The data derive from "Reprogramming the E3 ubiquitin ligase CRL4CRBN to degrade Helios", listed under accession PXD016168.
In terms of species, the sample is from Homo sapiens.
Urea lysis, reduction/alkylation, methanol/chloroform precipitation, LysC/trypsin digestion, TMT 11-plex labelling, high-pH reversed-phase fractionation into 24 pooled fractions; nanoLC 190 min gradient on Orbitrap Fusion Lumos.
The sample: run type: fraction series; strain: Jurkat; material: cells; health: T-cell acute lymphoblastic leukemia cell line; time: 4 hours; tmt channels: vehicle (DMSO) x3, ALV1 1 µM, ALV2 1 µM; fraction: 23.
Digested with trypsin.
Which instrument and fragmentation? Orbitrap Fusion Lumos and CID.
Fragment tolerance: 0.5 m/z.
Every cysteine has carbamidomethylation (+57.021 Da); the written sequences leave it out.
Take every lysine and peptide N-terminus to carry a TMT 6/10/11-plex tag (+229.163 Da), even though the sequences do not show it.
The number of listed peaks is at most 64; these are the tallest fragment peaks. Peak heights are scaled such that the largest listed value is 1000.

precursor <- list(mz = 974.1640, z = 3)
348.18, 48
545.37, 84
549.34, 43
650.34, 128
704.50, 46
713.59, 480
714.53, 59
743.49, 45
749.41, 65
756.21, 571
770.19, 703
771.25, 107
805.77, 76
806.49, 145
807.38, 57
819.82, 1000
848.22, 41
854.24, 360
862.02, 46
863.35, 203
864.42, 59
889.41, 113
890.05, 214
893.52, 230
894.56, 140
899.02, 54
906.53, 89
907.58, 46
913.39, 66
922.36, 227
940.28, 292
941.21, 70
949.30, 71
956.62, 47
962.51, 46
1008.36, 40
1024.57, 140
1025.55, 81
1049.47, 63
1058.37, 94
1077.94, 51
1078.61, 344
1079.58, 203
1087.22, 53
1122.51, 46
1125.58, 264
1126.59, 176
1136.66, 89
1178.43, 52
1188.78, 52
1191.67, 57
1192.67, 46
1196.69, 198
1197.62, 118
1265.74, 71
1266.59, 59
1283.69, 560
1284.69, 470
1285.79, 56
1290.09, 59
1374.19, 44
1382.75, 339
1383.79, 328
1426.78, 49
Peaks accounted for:
b3 545.37
y4 549.34
y5 650.34
b11²⁺ 713.59
b5 743.49
y6 749.41
b12²⁺ 770.19
y7 806.49
y7+i 807.38
b13²⁺ 819.82
b14-H2O²⁺ or y24-H2O³⁺ 854.24
b14²⁺ 863.35
y8 893.52
y8+i 894.56
b6 906.53
b6+i 907.58
y17²⁺ 922.36
b16-H2O²⁺ 940.28
b16²⁺ 949.30
y9 1024.57
y9+i 1025.55
b18²⁺ 1058.37
b8 1078.61
b8+i 1079.58
y10 1125.58
y10+i 1126.59
y22²⁺ 1188.78
b9 1191.67
b9+i 1192.67
y11 1196.69
y11+i 1197.62
y12-H2O 1265.74
y12-H2O+i 1266.59
y12 1283.69
y12+i 1284.69
y13 1382.75
y13+i 1383.79
Sequences that fit:
1. LTTPTYGDLN[Ammonia-loss]HLVSATMSGVTTCLR, probability 75%